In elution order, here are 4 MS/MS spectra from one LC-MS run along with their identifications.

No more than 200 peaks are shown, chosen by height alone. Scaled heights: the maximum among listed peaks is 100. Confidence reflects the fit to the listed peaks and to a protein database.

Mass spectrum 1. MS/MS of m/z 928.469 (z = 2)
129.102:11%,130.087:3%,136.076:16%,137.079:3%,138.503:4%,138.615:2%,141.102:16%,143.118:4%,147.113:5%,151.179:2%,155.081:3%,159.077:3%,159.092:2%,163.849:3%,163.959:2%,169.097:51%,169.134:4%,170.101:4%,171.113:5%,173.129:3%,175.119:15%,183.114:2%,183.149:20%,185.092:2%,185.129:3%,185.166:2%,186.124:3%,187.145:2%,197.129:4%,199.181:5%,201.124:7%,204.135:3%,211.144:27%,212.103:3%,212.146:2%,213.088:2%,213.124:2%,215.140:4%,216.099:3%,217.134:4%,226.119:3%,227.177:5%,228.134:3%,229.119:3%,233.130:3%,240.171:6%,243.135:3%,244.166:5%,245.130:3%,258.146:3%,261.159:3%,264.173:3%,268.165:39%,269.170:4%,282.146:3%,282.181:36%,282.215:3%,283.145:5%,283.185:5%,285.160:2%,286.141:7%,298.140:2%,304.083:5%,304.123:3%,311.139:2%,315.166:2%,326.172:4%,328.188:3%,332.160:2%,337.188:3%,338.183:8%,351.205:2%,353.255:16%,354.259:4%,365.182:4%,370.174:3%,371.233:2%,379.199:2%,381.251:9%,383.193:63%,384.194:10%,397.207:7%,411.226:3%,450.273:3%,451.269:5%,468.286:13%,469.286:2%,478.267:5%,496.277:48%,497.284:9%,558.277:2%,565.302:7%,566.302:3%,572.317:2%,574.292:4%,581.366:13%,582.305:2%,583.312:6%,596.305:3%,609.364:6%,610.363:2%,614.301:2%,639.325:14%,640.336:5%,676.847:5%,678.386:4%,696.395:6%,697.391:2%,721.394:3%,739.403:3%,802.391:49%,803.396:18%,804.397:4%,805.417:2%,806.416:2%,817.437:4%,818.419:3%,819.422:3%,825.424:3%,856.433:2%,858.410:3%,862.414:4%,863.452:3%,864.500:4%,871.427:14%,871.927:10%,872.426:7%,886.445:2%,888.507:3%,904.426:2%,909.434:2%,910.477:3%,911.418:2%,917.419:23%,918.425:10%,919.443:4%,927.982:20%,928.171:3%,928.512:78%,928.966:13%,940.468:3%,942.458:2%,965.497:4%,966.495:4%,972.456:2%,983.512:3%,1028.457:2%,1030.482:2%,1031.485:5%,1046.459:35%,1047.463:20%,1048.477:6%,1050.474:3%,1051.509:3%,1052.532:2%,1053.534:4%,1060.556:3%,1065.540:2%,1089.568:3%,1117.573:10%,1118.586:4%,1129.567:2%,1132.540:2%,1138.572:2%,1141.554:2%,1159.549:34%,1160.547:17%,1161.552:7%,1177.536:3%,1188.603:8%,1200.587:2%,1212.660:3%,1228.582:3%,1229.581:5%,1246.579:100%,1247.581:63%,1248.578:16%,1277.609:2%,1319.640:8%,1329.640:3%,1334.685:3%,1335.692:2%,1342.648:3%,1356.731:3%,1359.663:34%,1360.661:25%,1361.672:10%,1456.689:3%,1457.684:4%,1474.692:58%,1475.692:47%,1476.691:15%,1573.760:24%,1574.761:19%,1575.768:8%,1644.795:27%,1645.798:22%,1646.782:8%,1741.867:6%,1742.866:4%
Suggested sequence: IPAVDISLEDYGMLYR with an M+1 precursor [0.99]
Peaks accounted for:
175.119,y1
338.183,y2
451.269,y3
582.305,y4
639.325,y5
802.391,y6
917.419,y7
1046.459,y8
1159.549,y9
1246.579,y10
1359.663,y11
1474.692,y12
1573.760,y13
1644.795,y14
1741.867,y15
871.427,y15 2+
211.144,b2
282.181,b3
381.251,b4
496.277,b5
609.364,b6
696.395,b7
1028.457,y8-H2O
1228.582,y10-H2O
1342.648,y11-NH3
1456.689,y12-H2O
862.414,y15-H2O 2+
264.173,b3-H2O
478.267,b5-H2O
678.386,b7-H2O
183.149,a2
353.255,a4
468.286,a5
581.366,a6
141.102,int PA-CO
143.118,int AV-CO
169.097,int PA
171.113,int AV
173.129,int IS-CO
183.114,int IS-H2O
201.124,int IS
215.140,int LE-CO
229.119,int DI
243.135,int LE
245.130,int ML
268.165,int PAV
286.141,int AVD
328.188,int VDI
383.193,int PAVD
583.312,int PAVDIS
136.076,immonium Y
137.079,immonium Y 13C
170.101,int PA 13C
212.146,b2 13C
269.170,int PAV 13C
283.185,b3 13C
354.259,a4 13C
384.194,int PAVD 13C
469.286,a5 13C
497.284,b5 13C
610.363,b6 13C
803.396,y6 13C
804.397,y6 13C2
871.927,y15 2+ 13C
872.426,y15 2+ 13C2
918.425,y7 13C
1047.463,y8 13C
1160.547,y9 13C
1161.552,y9 13C2
1229.581,y10-H2O 13C
1247.581,y10 13C
1248.578,y10 13C2
1360.661,y11 13C
1361.672,y11 13C2
1457.684,y12-H2O 13C
1475.692,y12 13C
1476.691,y12 13C2
1574.761,y13 13C
1575.768,y13 13C2
1645.798,y14 13C
1742.866,y15 13C

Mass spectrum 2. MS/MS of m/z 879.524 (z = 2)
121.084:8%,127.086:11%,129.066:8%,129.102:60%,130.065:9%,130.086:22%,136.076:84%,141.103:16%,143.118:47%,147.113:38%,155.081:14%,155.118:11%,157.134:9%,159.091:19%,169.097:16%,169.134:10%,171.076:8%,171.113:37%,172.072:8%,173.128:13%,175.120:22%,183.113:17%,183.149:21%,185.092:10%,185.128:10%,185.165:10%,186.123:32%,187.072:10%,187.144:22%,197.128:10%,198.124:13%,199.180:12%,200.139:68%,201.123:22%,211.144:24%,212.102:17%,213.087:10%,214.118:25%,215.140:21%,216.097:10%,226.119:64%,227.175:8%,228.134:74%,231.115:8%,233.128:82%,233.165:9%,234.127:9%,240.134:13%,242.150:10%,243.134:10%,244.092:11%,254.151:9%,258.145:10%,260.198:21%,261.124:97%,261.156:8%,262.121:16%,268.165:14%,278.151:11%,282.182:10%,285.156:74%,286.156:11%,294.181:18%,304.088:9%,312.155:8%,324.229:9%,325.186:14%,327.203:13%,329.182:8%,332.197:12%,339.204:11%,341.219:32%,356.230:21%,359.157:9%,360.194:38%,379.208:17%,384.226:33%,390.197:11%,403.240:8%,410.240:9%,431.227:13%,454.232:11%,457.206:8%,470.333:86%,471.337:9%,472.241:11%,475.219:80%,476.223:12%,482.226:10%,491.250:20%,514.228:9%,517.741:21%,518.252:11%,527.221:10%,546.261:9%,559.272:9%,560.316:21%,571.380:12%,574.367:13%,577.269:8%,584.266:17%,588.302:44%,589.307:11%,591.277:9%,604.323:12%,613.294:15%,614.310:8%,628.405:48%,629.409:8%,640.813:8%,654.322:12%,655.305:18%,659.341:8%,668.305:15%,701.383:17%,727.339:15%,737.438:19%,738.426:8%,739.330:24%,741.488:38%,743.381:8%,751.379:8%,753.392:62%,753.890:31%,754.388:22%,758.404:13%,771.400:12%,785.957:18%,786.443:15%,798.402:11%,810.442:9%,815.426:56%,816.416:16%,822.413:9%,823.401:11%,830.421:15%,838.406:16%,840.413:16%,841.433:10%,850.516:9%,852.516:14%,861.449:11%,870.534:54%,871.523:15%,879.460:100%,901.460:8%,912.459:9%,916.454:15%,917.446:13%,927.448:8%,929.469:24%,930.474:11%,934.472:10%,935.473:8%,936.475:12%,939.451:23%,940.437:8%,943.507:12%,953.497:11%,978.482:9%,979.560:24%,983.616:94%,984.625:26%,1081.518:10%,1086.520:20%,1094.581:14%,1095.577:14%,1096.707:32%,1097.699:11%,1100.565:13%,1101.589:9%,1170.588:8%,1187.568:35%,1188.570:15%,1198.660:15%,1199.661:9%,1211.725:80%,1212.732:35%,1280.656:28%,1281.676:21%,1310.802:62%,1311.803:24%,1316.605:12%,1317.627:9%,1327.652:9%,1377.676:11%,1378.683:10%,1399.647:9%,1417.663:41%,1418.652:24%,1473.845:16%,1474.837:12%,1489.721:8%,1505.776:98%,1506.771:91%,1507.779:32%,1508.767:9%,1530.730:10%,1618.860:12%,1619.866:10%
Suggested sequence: VAPYIDIIELGTPLIK with an M+3 precursor [0.99]
Peaks accounted for:
147.113,y1
260.198,y2
470.333,y4
571.380,y5
628.405,y6
741.488,y7
870.534,y8
983.616,y9
1096.707,y10
1211.725,y11
171.113,b2
268.165,b3
431.227,b4
659.341,b6
129.102,y1-H2O
130.086,y1-NH3
852.516,y8-H2O
143.118,a2
324.229,int PLI
136.076,immonium Y
471.337,y4 13C
629.409,y6 13C
984.625,y9 13C
1212.732,y11 13C

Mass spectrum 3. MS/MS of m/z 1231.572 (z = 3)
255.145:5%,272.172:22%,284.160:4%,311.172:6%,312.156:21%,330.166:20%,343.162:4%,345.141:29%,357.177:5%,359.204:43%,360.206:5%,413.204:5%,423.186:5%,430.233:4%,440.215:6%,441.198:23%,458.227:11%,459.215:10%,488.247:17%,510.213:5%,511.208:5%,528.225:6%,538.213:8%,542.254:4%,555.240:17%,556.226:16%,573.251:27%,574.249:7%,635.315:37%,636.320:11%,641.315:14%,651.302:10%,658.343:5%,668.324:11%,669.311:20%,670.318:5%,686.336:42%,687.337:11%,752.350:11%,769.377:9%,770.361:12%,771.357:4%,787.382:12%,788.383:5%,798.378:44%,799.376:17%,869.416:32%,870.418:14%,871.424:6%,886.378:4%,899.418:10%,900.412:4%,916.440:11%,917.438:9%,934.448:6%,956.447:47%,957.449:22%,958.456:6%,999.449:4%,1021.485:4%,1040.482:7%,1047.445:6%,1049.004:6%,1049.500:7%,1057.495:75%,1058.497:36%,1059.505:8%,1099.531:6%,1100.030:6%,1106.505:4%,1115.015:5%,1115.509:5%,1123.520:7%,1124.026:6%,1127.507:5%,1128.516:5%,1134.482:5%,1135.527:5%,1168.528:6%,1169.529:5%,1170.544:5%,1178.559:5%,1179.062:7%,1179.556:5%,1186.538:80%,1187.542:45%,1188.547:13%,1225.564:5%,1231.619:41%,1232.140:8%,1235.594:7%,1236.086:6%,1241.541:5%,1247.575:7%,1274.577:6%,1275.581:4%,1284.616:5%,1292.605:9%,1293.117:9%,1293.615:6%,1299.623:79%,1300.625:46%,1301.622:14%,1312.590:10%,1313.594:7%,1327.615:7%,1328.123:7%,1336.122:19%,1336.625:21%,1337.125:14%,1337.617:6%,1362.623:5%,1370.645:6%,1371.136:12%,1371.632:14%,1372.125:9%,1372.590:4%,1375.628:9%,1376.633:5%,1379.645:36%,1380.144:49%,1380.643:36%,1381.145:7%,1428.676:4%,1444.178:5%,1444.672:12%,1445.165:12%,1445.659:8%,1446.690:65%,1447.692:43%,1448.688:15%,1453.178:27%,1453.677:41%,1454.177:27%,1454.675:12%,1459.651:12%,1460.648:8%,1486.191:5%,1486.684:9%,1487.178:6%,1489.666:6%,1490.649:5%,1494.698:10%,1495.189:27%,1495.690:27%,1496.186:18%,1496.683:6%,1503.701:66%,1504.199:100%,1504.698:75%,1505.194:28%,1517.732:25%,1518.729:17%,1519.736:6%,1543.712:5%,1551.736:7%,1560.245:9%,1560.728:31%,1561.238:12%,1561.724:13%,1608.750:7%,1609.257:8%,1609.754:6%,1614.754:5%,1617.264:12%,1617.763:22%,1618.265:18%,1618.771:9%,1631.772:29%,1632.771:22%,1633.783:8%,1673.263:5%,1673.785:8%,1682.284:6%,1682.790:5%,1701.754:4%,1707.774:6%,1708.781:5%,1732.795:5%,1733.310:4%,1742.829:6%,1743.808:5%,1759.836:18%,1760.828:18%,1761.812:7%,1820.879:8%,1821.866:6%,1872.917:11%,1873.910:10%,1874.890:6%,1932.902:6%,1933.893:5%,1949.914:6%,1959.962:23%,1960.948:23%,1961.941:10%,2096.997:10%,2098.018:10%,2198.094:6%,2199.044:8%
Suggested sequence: DLTENITFSSNNSATHSLQNAFLETSAYFESPR with an M+1 precursor [0.99]
Peaks accounted for:
272.172,y2
359.204,y3
488.247,y4
635.315,y5
798.378,y6
869.416,y7
956.447,y8
1057.495,y9
1186.538,y10
1299.623,y11
1446.690,y12
1517.732,y13
1631.772,y14
1759.836,y15
1872.917,y16
1959.962,y17
2096.997,y18
1049.004,y18 2+
1099.531,y19 2+
1178.559,y21 2+
1235.594,y22 2+
1292.605,y23 2+
1336.122,y24 2+
1379.645,y25 2+
1453.178,y26 2+
1503.701,y27 2+
1560.245,y28 2+
1617.264,y29 2+
330.166,b3
459.215,b4
573.251,b5
686.336,b6
787.382,b7
934.448,b8
1021.485,b9
1732.795,b16
1932.902,b18
1123.520,b21 2+
255.145,y2-NH3
1168.528,y10-H2O
641.315,y11-H2O 2+
1428.676,y12-H2O
1614.754,y14-NH3
1327.615,y24-NH3 2+
1370.645,y25-H2O 2+
1371.136,y25-NH3 2+
1444.178,y26-H2O 2+
1444.672,y26-NH3 2+
1495.189,y27-NH3 2+
1551.736,y28-NH3 2+
1608.750,y29-NH3 2+
1673.263,y30-NH3 2+
312.156,b3-H2O
441.198,b4-H2O
555.240,b5-H2O
556.226,b5-NH3
668.324,b6-H2O
669.311,b6-NH3
769.377,b7-H2O
770.361,b7-NH3
916.440,b8-H2O
1115.015,b21-NH3 2+
658.343,a6
1225.564,parent-NH3 3+
345.141,int TEN
357.177,int ENI
423.186,int TFSS
458.227,int LTEN
360.206,y3 13C
636.320,y5 13C
670.318,b6-NH3 13C
687.337,b6 13C
771.357,b7-NH3 13C
788.383,b7 13C
799.376,y6 13C
870.418,y7 13C
871.424,y7 13C2
917.438,b8-H2O 13C
957.449,y8 13C
958.456,y8 13C2
1049.500,y18 2+ 13C
1058.497,y9 13C
1059.505,y9 13C2
1100.030,y19 2+ 13C
1115.509,b21-NH3 2+ 13C
1124.026,b21 2+ 13C
1169.529,y10-H2O 13C
1179.062,y21 2+ 13C
1179.556,y21 2+ 13C2
1187.542,y10 13C
1188.547,y10 13C2
1236.086,y22 2+ 13C
1293.117,y23 2+ 13C
1293.615,y23 2+ 13C2
1300.625,y11 13C
1301.622,y11 13C2
1328.123,y24-NH3 2+ 13C
1336.625,y24 2+ 13C
1337.125,y24 2+ 13C2
1337.617,y24 2+ 13C3
1371.632,y25-NH3 2+ 13C
1372.125,y25-NH3 2+ 13C2
1380.144,y25 2+ 13C
1380.643,y25 2+ 13C2
1381.145,y25 2+ 13C3
1445.165,y26-NH3 2+ 13C
1445.659,y26-NH3 2+ 13C2
1447.692,y12 13C
1448.688,y12 13C2
1453.677,y26 2+ 13C
1454.177,y26 2+ 13C2
1454.675,y26 2+ 13C3
1495.690,y27-NH3 2+ 13C
1496.186,y27-NH3 2+ 13C2
1496.683,y27-NH3 2+ 13C3
1504.199,y27 2+ 13C
1504.698,y27 2+ 13C2
1505.194,y27 2+ 13C3
1518.729,y13 13C
1519.736,y13 13C2
1609.257,y29-NH3 2+ 13C
1609.754,y29-NH3 2+ 13C2
1617.763,y29 2+ 13C
1618.265,y29 2+ 13C2
1618.771,y29 2+ 13C3
1632.771,y14 13C
1633.783,y14 13C2
1760.828,y15 13C
1873.910,y16 13C
1933.893,b18 13C
2098.018,y18 13C

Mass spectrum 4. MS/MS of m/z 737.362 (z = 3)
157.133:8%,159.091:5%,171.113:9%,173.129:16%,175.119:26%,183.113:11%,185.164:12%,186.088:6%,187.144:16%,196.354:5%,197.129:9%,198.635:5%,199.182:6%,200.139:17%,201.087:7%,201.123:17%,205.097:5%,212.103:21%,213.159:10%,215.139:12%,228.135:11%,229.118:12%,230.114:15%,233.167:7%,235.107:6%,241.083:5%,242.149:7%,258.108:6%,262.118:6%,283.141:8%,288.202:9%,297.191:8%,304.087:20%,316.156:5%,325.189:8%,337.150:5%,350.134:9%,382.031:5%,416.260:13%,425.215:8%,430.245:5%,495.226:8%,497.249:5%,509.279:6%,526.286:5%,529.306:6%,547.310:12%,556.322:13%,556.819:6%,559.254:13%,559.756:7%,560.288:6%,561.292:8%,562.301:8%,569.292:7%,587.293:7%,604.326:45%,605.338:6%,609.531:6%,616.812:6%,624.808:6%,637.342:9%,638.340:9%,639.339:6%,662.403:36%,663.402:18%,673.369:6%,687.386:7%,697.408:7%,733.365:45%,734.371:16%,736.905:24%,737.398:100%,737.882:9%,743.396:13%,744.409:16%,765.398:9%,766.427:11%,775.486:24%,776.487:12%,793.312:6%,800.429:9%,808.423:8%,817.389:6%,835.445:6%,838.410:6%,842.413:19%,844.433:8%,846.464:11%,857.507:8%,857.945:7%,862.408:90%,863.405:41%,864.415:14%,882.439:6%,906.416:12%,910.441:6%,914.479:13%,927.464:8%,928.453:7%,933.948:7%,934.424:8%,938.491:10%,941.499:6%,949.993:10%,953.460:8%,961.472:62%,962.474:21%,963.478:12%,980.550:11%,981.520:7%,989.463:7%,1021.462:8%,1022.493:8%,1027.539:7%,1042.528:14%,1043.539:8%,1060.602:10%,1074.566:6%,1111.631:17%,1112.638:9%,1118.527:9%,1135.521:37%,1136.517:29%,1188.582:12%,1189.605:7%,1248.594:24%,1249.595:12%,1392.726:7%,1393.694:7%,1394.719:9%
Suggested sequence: GATLSYSHGFNIVEEGMQIR with an M+1 precursor [0.99]
Peaks accounted for:
175.119,y1
288.202,y2
416.260,y3
547.310,y4
604.326,y5
733.365,y6
862.408,y7
961.472,y8
1074.566,y9
1188.582,y10
933.948,y16 2+
230.114,b3
817.389,b8
1021.462,b10
1135.521,b11
1248.594,b12
624.808,b12 2+
587.293,y5-NH3
212.103,b3-H2O
325.189,b4-H2O
559.254,b11-H2O 2+
559.756,b11-H2O 2+ 13C
734.371,y6 13C
863.405,y7 13C
864.415,y7 13C2
962.474,y8 13C
963.478,y8 13C2
1136.517,b11 13C
1249.595,b12 13C

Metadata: In terms of species, the sample is from Maribacter sp. MAR_2009_72. Sample details: strain: MAR_2009_72 (DSM 29384); material: cells; medium: HaHa_100V with 0.3 g/L casamino acids; treatment: galactose; dose: 2 g/L; time: harvest at OD600 0.25. Digestion of the proteins employed trypsin. Instrument: Q Exactive HF, HCD.